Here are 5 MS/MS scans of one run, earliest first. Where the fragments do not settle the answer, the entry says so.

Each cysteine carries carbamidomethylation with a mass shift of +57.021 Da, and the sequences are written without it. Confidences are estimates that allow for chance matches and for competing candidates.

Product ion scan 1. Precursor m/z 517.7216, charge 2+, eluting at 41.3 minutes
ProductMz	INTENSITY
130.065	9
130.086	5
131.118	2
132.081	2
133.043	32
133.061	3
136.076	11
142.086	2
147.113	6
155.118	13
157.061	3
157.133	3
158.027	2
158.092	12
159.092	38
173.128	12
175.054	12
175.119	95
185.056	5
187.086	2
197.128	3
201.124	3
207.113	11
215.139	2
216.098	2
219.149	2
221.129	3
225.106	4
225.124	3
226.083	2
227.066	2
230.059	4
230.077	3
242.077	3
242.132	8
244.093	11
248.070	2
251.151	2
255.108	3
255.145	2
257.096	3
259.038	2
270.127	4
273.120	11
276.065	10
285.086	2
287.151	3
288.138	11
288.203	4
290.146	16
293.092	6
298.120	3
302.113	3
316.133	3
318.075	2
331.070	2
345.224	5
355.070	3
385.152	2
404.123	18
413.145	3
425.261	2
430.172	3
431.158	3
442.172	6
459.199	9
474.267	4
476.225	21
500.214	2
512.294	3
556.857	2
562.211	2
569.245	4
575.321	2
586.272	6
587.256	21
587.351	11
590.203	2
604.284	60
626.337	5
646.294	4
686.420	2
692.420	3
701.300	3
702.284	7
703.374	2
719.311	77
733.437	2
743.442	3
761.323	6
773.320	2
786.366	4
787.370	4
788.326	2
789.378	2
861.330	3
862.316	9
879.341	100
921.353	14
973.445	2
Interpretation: [Acetyl]-ICDQWDR
Reliability: 99%
Next best: none
Identified fragments: 175.119 -> y(1), 290.146 -> y(2), 476.225 -> y(3), 604.284 -> y(4), 719.311 -> y(5), 879.341 -> y(6), 316.133 -> b(2), 431.158 -> b(3), 158.092 -> y(1)-NH3, 273.120 -> y(2)-NH3, 459.199 -> y(3)-NH3, 586.272 -> y(4)-H2O, 587.256 -> y(4)-NH3, 701.300 -> y(5)-H2O, 702.284 -> y(5)-NH3, 861.330 -> y(6)-H2O, 862.316 -> y(6)-NH3, 298.120 -> b(2)-H2O, 413.145 -> b(3)-H2O, 288.138 -> a(2), 216.098 -> DQ-CO internal, 244.093 -> DQ internal, 248.070 -> CD-CO internal, 276.065 -> CD internal, 302.113 -> WD internal, 404.123 -> CDQ internal, 430.172 -> DQW internal, 590.203 -> CDQW internal, 133.043 -> imm C(cam), 159.092 -> imm W

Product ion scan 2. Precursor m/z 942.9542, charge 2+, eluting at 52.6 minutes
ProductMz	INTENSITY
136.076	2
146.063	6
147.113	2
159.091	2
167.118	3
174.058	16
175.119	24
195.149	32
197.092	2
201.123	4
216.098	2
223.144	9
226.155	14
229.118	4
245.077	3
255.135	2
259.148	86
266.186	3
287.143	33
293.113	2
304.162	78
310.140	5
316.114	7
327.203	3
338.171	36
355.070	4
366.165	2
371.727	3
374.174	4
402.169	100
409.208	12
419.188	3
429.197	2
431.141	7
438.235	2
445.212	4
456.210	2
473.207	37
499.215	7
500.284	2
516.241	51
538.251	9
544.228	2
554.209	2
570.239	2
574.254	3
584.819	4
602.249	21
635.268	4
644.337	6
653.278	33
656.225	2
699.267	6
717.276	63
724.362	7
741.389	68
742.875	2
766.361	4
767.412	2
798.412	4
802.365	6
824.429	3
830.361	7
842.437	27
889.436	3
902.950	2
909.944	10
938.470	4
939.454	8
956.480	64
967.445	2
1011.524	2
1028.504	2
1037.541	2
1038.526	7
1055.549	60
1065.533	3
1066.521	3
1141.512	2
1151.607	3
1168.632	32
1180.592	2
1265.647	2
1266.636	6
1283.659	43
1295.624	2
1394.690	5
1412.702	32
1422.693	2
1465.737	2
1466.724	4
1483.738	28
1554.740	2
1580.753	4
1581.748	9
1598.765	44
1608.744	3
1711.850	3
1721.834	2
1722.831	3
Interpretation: [Acetyl]-MLDAEDIVNTPKPDER
Reliability: 99%
Next best: none
Identified fragments: 175.119 -> y(1), 304.162 -> y(2), 419.188 -> y(3), 516.241 -> y(4), 644.337 -> y(5), 741.389 -> y(6), 842.437 -> y(7), 956.480 -> y(8), 1055.549 -> y(9), 1168.632 -> y(10), 584.819 -> y(10)^2, 1283.659 -> y(11), 1412.702 -> y(12), 1483.738 -> y(13), 1598.765 -> y(14), 1711.850 -> y(15), 174.058 -> b(1), 287.143 -> b(2), 402.169 -> b(3), 473.207 -> b(4), 602.249 -> b(5), 717.276 -> b(6), 830.361 -> b(7), 1466.724 -> b(13), 1581.748 -> b(14), 499.215 -> y(4)-NH3, 724.362 -> y(6)-NH3, 824.429 -> y(7)-H2O, 938.470 -> y(8)-H2O, 939.454 -> y(8)-NH3, 1037.541 -> y(9)-H2O, 1038.526 -> y(9)-NH3, 1151.607 -> y(10)-NH3, 1265.647 -> y(11)-H2O, 1266.636 -> y(11)-NH3, 1394.690 -> y(12)-H2O, 1465.737 -> y(13)-H2O, 1580.753 -> y(14)-H2O, 699.267 -> b(6)-H2O, 146.063 -> a(1), 259.148 -> a(2), 374.174 -> a(3), 445.212 -> a(4), 574.254 -> a(5), 802.365 -> a(7), 201.123 -> LD-CO internal, 216.098 -> NT internal, 226.155 -> PK internal, 229.118 -> LD internal, 245.077 -> ED internal, 316.114 -> DAE internal, 327.203 -> IVN internal, 429.197 -> LDAE internal, 431.141 -> DAED internal, 438.235 -> PKPD internal

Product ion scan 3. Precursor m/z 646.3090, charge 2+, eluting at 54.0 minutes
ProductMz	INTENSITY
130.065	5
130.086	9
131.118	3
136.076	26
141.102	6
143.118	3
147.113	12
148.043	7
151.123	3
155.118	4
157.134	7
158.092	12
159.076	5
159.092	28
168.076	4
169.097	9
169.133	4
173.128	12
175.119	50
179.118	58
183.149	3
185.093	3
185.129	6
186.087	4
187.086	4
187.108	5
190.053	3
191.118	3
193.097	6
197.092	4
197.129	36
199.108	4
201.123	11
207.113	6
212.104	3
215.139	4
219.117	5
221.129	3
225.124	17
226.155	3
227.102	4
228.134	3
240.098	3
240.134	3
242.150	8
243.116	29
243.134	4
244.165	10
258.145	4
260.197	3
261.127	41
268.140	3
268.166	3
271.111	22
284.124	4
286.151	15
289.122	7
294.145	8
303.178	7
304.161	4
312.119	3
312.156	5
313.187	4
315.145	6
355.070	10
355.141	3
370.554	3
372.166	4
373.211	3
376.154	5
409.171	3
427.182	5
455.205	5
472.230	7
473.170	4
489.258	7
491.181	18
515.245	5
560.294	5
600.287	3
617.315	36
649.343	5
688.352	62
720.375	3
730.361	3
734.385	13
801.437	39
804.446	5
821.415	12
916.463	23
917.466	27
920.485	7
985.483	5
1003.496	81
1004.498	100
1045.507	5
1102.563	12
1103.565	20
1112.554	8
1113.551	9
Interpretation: [Acetyl]-M[Oxidation]VSDIAGAWQR
Reliability: 99%
Next best: none
Identified fragments: 175.119 -> y(1), 303.178 -> y(2), 489.258 -> y(3), 560.294 -> y(4), 617.315 -> y(5), 688.352 -> y(6), 801.437 -> y(7), 916.463 -> y(8), 1003.496 -> y(9), 1102.563 -> y(10), 190.053 -> b(1), 289.122 -> b(2), 376.154 -> b(3), 491.181 -> b(4), 158.092 -> y(1)-NH3, 286.151 -> y(2)-NH3, 472.230 -> y(3)-NH3, 600.287 -> y(5)-NH3, 985.483 -> y(9)-H2O, 225.124 -> b(2)-CH4SO, 271.111 -> b(2)-H2O, 312.156 -> b(3)-CH4SO, 427.182 -> b(4)-CH4SO, 473.170 -> b(4)-H2O, 261.127 -> a(2), 157.134 -> IA-CO internal, 169.097 -> VS-H2O internal, 185.129 -> IA internal, 187.108 -> VS internal, 242.150 -> IAG internal, 313.187 -> IAGA internal, 315.145 -> WQ internal, 159.092 -> imm W, 917.466 -> y(8) 13C, 1004.498 -> y(9) 13C

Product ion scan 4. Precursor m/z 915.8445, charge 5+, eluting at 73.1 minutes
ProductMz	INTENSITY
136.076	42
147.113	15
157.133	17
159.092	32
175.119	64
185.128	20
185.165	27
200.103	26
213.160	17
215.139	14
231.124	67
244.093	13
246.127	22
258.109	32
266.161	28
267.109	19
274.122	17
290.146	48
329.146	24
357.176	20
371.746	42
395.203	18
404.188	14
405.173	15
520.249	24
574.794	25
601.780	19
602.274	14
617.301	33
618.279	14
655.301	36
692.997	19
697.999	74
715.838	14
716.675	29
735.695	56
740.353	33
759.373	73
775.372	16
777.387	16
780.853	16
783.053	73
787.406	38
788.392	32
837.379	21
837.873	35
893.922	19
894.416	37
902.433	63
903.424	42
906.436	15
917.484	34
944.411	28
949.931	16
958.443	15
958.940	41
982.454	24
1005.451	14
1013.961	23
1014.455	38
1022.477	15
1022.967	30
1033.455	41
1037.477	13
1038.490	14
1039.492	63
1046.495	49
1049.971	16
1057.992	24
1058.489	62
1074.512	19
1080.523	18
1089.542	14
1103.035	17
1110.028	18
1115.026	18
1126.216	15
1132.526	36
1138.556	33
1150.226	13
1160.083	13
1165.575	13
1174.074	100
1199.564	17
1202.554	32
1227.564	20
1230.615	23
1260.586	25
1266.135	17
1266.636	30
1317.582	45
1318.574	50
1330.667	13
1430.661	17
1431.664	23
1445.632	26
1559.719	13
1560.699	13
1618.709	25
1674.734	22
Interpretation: KHEAFESDLAAHQDRVEQIAAIAQELNELDYHDAVNVNDR as its M+1 isotope
Reliability: 50%
Next best: KHEAFESDLAAHQDRVEQIAAIAQELN[Deamidated]ELDYHDAVNVNDR (prob. 20%); KHEAFESDLAAHQDRVEQIAAIAQ[Deamidated]ELNELDYHDAVNVNDR (prob. 15%)
Identified fragments, assuming the first: 175.119 -> y(1), 290.146 -> y(2), 404.188 -> y(3), 617.301 -> y(5), 787.406 -> y(7), 902.433 -> y(8), 1039.492 -> y(9), 520.249 -> y(9)^2, 1202.554 -> y(10), 601.780 -> y(10)^2, 1317.582 -> y(11), 1430.661 -> y(12), 715.838 -> y(12)^2, 1559.719 -> y(13), 837.379 -> y(14)^2, 893.922 -> y(15)^2, 958.443 -> y(16)^2, 1022.477 -> y(17)^2, 1057.992 -> y(18)^2, 266.161 -> b(2), 395.203 -> b(3), 944.411 -> b(8), 1199.564 -> b(11), 1046.495 -> b(18)^2, 697.999 -> b(18)^3, 1103.035 -> b(19)^2, 735.695 -> b(19)^3, 1138.556 -> b(20)^2, 759.373 -> b(20)^3, 1174.074 -> b(21)^2, 783.053 -> b(21)^3, 1230.615 -> b(22)^2, 1266.135 -> b(23)^2, 949.931 -> y(16)-NH3^2, 1013.961 -> y(17)-NH3^2, 157.133 -> LA-CO internal, 185.128 -> LA internal, 200.103 -> AQ internal, 244.093 -> QD internal, 258.109 -> EQ internal, 267.109 -> HE internal, 329.146 -> AQE internal, 357.176 -> VEQ internal, 136.076 -> imm Y, 894.416 -> y(15)^2 13C, 958.940 -> y(16)^2 13C, 1014.455 -> y(17)-NH3^2 13C, 1058.489 -> y(18)^2 13C, 1266.636 -> b(23)^2 13C, 1318.574 -> y(11) 13C, 1431.664 -> y(12) 13C

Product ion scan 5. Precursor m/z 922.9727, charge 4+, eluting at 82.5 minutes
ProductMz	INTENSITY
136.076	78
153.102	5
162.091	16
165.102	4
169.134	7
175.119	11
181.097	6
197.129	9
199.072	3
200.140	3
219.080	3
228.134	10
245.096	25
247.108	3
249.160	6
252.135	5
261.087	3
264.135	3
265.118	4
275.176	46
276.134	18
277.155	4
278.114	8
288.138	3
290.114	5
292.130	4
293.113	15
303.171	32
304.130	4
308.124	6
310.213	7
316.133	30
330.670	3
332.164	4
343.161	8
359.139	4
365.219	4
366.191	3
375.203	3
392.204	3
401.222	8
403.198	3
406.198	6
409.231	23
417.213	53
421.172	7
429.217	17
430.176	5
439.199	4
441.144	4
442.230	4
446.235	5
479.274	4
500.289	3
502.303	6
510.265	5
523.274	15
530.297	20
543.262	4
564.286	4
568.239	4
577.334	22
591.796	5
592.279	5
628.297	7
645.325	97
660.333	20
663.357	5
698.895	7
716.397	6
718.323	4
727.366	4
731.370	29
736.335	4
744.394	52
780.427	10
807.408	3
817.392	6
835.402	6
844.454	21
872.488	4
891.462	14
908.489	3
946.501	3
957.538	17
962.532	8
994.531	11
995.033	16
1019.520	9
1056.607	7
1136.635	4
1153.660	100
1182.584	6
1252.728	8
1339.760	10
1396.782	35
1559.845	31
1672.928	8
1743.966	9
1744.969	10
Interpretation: [Acetyl]-LYNLDVFQYELYNPMALYGSVPVLLAHNPHR
Reliability: 99%
Next best: none
Identified fragments: 175.119 -> y(1), 409.231 -> y(3), 523.274 -> y(4), 660.333 -> y(5), 330.670 -> y(5)^2, 731.370 -> y(6), 366.191 -> y(6)^2, 844.454 -> y(7), 957.538 -> y(8), 479.274 -> y(8)^2, 1056.607 -> y(9), 1153.660 -> y(10), 577.334 -> y(10)^2, 1252.728 -> y(11), 1339.760 -> y(12), 1396.782 -> y(13), 698.895 -> y(13)^2, 1559.845 -> y(14), 780.427 -> y(14)^2, 1672.928 -> y(15), 1743.966 -> y(16), 872.488 -> y(16)^2, 392.204 -> y(3)-NH3, 1136.635 -> y(10)-NH3, 290.114 -> YGS-H2O internal, 308.124 -> YGS internal, 310.213 -> PVL internal, 343.161 -> NLD internal, 375.203 -> VFQ internal, 406.198 -> YEL internal, 421.172 -> QYE internal, 439.199 -> FQY internal, 442.230 -> NLDV internal, 568.239 -> FQYE internal, 136.076 -> imm Y, 1744.969 -> y(16) 13C

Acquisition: The sample material stems from Homo sapiens. The sample: clinical group: histologically normal; time: fetal; material: heart; extract: SDS-PAGE gel protein fractionation; method: gel fractionation, LTQ Orbitrap Velos; fraction: 09. Protease: trypsin. The experiment used HCD for fragmentation.